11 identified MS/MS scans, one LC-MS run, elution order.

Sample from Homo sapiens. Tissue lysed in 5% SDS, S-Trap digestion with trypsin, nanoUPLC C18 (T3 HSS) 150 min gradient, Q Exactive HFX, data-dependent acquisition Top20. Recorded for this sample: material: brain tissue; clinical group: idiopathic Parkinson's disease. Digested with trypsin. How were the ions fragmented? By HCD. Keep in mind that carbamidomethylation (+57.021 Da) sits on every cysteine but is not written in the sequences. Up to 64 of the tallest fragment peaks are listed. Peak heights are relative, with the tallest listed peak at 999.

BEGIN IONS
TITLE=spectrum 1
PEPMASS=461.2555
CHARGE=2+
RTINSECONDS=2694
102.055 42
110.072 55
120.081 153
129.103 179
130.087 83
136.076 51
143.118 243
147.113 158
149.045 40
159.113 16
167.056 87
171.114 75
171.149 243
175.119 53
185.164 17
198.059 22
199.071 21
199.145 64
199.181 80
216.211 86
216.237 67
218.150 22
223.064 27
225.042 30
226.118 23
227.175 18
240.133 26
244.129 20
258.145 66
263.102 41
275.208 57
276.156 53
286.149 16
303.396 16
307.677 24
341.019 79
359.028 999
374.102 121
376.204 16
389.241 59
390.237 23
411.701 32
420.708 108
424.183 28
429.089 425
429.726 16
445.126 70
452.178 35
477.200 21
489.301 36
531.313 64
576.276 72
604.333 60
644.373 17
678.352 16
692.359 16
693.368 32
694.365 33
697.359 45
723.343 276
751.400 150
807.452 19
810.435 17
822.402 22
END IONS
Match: AVFDVDKK, probability 99%
PTMs: none
Calculated mass: 920.4967 Da
Explained intensity: 24%
From protein: Succinyl-CoA:3-ketoacid coenzyme A transferase 1, mitochondrial (OXCT1, P55809)
Location: 474-481
Peak annotations: 143.12 [a2], 129.10 [y1-H2O], 147.11 [y1], 120.08 [immonium F], 751.40 [y6], 130.09 [y1-NH3], 171.11 [b2], 604.33 [y5], 275.21 [y2], 489.30 [y4], 390.24 [y3], 477.20 [internal-FDVD], 376.20 [y6++]

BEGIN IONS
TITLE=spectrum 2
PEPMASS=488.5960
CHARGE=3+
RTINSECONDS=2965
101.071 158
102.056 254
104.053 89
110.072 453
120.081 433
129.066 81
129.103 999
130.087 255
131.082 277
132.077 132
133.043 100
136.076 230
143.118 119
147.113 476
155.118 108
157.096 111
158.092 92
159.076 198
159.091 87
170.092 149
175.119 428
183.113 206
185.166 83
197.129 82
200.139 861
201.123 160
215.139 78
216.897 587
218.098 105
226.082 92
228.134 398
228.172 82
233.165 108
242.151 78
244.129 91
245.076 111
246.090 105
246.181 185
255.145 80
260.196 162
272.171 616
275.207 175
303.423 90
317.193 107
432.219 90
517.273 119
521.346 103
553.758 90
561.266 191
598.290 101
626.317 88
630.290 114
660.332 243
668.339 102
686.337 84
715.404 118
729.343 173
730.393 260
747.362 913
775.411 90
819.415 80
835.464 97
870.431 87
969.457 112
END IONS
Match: KLEEEGEQFVKK, probability 90%
PTMs: none
Calculated mass: 1462.7668 Da
Explained intensity: 24%
From protein: Sterol carrier protein 2 (SCP2, P22307)
Location: 443-454
Peak annotations: 129.10 [y1-H2O], 147.11 [y1], 120.08 [immonium F], 130.09 [y1-NH3], 102.06 [immonium E], 275.21 [y2], 101.07 [immonium Q], 521.35 [y4], 668.34 [y11++], 835.46 [y7], 686.34 [b6]
Another precursor seems to contribute: NLSVEDAAR/2 at m/z 487.75, with 175.12 [y1], 228.13 [b2], 317.19 [y3], 432.22 [y4], 561.27 [y5], 660.33 [y6], 729.34 [b7], 747.36 [y7]

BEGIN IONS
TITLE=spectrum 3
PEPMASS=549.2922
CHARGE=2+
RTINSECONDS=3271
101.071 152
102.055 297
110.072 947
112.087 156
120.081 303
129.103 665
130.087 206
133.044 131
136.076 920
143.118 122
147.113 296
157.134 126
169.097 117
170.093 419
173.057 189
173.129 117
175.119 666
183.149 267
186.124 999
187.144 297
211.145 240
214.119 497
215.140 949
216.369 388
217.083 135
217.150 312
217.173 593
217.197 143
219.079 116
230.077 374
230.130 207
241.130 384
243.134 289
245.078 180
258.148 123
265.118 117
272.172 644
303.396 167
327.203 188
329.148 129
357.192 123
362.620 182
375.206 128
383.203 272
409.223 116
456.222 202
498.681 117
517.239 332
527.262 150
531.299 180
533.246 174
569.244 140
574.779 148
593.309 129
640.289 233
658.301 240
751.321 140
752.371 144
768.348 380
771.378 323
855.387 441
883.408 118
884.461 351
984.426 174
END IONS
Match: NVILMAHDGK, probability 99%
PTMs: none
Calculated mass: 1096.5699 Da
Explained intensity: 29%
From protein: WD repeat-containing protein 7 (WDR7, Q9Y4E6)
Location: 1475-1484
Peak annotations: 186.12 [a2], 110.07 [immonium H], 129.10 [y1-H2O], 214.12 [b2], 884.46 [y8], 771.38 [y7], 147.11 [y1], 658.30 [y6], 640.29 [y6-H2O], 130.09 [y1-NH3], 456.22 [y4], 327.20 [b3], 527.26 [y5]

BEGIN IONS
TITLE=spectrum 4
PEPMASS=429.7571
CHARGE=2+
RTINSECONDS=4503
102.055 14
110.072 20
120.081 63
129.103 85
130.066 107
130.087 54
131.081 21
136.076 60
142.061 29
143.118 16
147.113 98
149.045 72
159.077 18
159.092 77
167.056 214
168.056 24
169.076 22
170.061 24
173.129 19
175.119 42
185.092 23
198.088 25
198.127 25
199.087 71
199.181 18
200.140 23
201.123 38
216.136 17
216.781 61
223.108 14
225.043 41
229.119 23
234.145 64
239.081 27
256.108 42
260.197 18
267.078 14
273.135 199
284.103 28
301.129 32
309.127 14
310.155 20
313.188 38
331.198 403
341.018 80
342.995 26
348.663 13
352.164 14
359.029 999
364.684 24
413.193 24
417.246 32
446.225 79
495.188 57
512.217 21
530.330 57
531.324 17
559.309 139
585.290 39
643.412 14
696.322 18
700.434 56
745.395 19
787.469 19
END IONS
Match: ASGLLLER, probability 90%
PTMs: none
Calculated mass: 857.4971 Da
Explained intensity: 7%
From protein: Methyltransferase-like 26 (METTL26, Q96S19)
Location: 181-188
Peak annotations: 530.33 [y4], 700.43 [y6], 175.12 [y1], 417.25 [y3], 198.09 [b3-H2O], 131.08 [a2], 787.47 [y7], 159.08 [b2], 643.41 [y5], 102.06 [immonium E]

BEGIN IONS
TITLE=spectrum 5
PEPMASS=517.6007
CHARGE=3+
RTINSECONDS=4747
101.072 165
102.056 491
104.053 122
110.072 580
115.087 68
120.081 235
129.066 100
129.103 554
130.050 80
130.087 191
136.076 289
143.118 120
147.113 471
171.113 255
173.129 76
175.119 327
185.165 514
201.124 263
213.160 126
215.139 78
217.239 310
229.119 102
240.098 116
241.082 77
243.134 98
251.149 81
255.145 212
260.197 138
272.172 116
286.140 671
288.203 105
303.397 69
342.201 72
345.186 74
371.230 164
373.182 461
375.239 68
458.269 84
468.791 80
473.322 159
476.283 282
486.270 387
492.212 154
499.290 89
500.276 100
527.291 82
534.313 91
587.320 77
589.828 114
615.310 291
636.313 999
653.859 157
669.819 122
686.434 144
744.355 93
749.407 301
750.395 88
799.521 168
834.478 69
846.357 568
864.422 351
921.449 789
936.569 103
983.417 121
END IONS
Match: LVELIHPSQDEDR, probability 90%
PTMs: none
Calculated mass: 1549.7736 Da
Explained intensity: 23%
From protein: Serine/threonine-protein phosphatase 6 regulatory subunit 2 (PPP6R2, O75170)
Location: 195-207
Peak annotations: 110.07 [immonium H], 846.36 [y7], 185.17 [a2], 102.06 [immonium E], 175.12 [y1], 101.07 [immonium Q], 492.21 [y8++], 213.16 [b2], 669.82 [y11++], 983.42 [y8], 342.20 [b3]
Another precursor seems to contribute: LGDICTSLR/2 at m/z 517.77, with 171.11 [b2], 286.14 [b3], 288.20 [y2], 476.28 [y4], 636.31 [y5], 864.42 [y7], 921.45 [y8]

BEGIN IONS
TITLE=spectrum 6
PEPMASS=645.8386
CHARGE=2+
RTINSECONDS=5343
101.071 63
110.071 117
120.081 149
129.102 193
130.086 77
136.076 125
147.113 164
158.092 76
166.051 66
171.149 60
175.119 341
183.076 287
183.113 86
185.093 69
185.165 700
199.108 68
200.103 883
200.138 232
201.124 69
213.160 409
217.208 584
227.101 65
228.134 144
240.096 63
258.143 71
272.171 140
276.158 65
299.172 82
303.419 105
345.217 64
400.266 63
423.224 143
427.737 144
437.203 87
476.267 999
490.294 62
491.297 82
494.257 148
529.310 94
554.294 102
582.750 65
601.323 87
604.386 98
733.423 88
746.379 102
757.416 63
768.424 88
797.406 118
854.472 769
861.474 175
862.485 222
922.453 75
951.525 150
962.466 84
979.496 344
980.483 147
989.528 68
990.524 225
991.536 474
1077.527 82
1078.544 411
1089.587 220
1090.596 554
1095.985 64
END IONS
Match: [Gln->pyro-Glu]-QDLPPLDEKPR, probability 99%
PTMs: cyclisation to pyroglutamate on the N-terminus
Calculated mass: 1289.6616 Da
Explained intensity: 25%
From protein: Heat shock 70 kDa protein 4L (HSPA4L, O95757)
Location: 186-196
Peak annotations: 476.27 [y8++], 854.47 [y7], 175.12 [y1], 951.53 [y8], 427.74 [y7++], 423.22 [internal-DLPP], 272.17 [y2], 529.31 [y4], 437.20 [b4], 158.09 [y1-NH3], 400.27 [y3], 101.07 [immonium Q], 757.42 [y6]

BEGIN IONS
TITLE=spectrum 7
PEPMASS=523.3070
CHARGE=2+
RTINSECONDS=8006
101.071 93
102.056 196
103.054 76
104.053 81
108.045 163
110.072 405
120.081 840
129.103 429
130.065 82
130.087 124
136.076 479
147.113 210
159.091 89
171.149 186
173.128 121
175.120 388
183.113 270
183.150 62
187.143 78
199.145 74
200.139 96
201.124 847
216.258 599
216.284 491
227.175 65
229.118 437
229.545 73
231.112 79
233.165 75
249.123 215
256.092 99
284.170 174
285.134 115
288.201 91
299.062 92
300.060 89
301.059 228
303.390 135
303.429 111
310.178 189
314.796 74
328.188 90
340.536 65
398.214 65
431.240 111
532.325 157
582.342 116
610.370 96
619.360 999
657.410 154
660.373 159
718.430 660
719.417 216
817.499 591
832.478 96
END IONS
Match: EVVVSMLLR, probability 99%
PTMs: none
Calculated mass: 1044.6002 Da
Explained intensity: 38%
From protein: Huntingtin (HTT, P42858)
Location: 1569-1577
Peak annotations: 619.36 [y5], 201.12 [a2], 718.43 [y6], 817.50 [y7], 229.12 [b2], 175.12 [y1], 102.06 [a1], 310.18 [y5++], 532.33 [y4], 288.20 [y2], 328.19 [b3], 104.05 [immonium M]

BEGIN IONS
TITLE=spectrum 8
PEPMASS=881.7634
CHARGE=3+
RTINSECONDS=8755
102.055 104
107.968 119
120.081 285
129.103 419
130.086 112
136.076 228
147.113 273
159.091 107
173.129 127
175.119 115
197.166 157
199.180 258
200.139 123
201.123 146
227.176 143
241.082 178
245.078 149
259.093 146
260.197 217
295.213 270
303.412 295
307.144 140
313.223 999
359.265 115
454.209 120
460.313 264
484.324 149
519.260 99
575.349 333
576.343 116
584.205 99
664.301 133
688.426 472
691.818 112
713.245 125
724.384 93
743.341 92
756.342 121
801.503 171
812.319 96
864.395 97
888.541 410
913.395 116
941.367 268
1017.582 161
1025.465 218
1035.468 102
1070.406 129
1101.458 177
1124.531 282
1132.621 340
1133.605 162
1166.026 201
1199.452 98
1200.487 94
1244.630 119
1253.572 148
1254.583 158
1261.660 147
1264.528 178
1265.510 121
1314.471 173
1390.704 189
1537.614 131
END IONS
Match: KAIPPGCGDEVEEEDESILDTVIK, probability 99%
PTMs: only the fixed ones
Calculated mass: 2642.2633 Da
Explained intensity: 64%
From protein: Complexin-1 (CPLX1, O14810)
Location: 99-122
Peak annotations: 313.22 [b3], 688.43 [y6], 129.10 [y1-H2O], 888.54 [y8], 1132.62 [y10], 575.35 [y5], 1124.53 [b11], 147.11 [y1], 295.21 [b3-H2O], 460.31 [y4], 199.18 [internal-IL-CO], 1025.47 [b10], 260.20 [y2], 1166.03 [y21++], 1390.70 [y12], 241.08 [internal-EE-H2O], 801.50 [y7], 1017.58 [y9], 1254.58 [b12 13C], 245.08 [internal-DE], 1253.57 [b12], 1261.66 [y11], 201.12 [internal-SI], 259.09 [internal-EE], 227.18 [internal-IL], 173.13 [internal-SI-CO], 200.14 [b2], 756.34 [b14++], 1244.63 [y11-NH3], 359.27 [y3], 691.82 [b13++], 130.09 [y1-NH3], 102.06 [immonium E], 724.38 [b7]

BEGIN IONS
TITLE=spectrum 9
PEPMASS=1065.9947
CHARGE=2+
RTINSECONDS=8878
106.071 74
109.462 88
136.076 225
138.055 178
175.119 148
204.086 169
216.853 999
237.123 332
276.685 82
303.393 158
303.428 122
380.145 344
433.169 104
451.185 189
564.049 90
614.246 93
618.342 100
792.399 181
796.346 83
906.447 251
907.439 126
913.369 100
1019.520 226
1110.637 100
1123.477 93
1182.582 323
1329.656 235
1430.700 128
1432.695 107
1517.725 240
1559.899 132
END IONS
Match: TYDAYSTFYLNSSGLICR, probability 99%
PTMs: only the fixed ones
Calculated mass: 2129.9728 Da
Explained intensity: 54%
From protein: Uncharacterized protein C6orf136 (C6orf136, Q5SQH8)
Location: 256-273
Peak annotations: 380.15 [b3], 237.12 [a2], 1182.58 [y10], 906.45 [y8], 1517.73 [y13], 1329.66 [y11], 1019.52 [y9], 136.08 [immonium Y], 451.19 [b4], 792.40 [y7], 175.12 [y1], 1430.70 [y12], 433.17 [b4-H2O], 618.34 [y5], 614.25 [b5]

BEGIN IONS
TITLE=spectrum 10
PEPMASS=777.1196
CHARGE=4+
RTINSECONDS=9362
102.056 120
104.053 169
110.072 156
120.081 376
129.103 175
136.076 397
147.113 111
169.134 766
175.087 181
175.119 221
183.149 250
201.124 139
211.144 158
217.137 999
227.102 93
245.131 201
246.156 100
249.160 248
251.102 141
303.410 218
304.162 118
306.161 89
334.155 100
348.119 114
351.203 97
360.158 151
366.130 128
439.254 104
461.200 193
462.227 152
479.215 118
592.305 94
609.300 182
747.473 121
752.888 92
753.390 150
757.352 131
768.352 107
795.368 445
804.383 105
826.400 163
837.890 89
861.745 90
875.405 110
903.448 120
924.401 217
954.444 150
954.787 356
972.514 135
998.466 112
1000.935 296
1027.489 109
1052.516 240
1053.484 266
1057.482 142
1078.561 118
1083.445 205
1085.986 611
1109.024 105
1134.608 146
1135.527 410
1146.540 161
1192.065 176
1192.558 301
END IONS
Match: IMDYSLLVGIHDVDRAEQEEMEVEER, probability 90%
PTMs: none
Calculated mass: 3104.4431 Da
Explained intensity: 45%
From protein: Phosphatidylinositol 5-phosphate 4-kinase type-2 beta (PIP4K2B, P78356)
Location: 276-301
Peak annotations: 217.14 [a2], 1085.99 [y18++], 1135.53 [y19++], 136.08 [immonium Y], 954.79 [y24+++ 13C], 1192.56 [y20++ 13C], 1000.94 [y16++], 175.12 [y1], 245.13 [b2], 461.20 [y7++], 1192.07 [y20++], 104.05 [immonium M], 110.07 [immonium H], 360.16 [b3], 954.44 [y24+++], 1057.48 [y17++], 757.35 [y19+++], 366.13 [internal-DYS], 102.06 [immonium E], 304.16 [y2], 479.22 [internal-DYSL], 348.12 [internal-DYS-H2O], 861.75 [y22+++]
Another precursor seems to contribute: AFVHWYVGEGMEEGEFSEAR/3 at m/z 777.35, with 246.16 [y2], 609.30 [y5], 795.37 [y7], 804.38 [b6], 903.45 [b7], 924.40 [y8], 1146.54 [b10]

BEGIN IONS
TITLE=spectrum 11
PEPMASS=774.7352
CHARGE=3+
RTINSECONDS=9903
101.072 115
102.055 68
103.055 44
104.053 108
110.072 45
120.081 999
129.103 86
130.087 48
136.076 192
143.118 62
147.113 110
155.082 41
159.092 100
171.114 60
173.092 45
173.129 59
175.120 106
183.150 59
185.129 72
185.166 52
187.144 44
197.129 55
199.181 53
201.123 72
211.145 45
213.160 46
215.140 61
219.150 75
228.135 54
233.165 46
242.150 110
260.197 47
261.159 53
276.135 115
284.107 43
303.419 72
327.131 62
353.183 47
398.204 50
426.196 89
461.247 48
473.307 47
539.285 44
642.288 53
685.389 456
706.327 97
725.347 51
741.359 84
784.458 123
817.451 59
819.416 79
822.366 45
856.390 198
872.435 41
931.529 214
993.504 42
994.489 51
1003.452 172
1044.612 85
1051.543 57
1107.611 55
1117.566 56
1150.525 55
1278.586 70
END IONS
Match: MPPSASAVDFFQLFVPDNVLK, probability 99%
PTMs: none
Calculated mass: 2321.1766 Da
Explained intensity: 65%
From protein: PiggyBac transposable element-derived protein 5 (PGBD5, Q8N414)
Location: 116-136
Peak annotations: 120.08 [immonium F], 685.39 [y6], 931.53 [y8], 856.39 [b9], 1003.45 [b10], 784.46 [y7], 101.07 [immonium Q], 276.14 [internal-FQ], 147.11 [y1], 242.15 [internal-QL], 104.05 [immonium M], 426.20 [internal-VPDN], 129.10 [y1-H2O], 1044.61 [y9], 741.36 [b8], 1278.59 [b12], 143.12 [internal-AV-CO], 327.13 [internal-PDN], 171.11 [internal-AV], 197.13 [internal-VP], 1150.53 [b11], 642.29 [b7], 261.16 [internal-LF], 185.17 [internal-VL-CO], 130.09 [y1-NH3], 473.31 [y4], 260.20 [y2], 353.18 [internal-PPSA], 233.17 [internal-LF-CO], 213.16 [internal-VL], 539.29 [internal-PDNVL]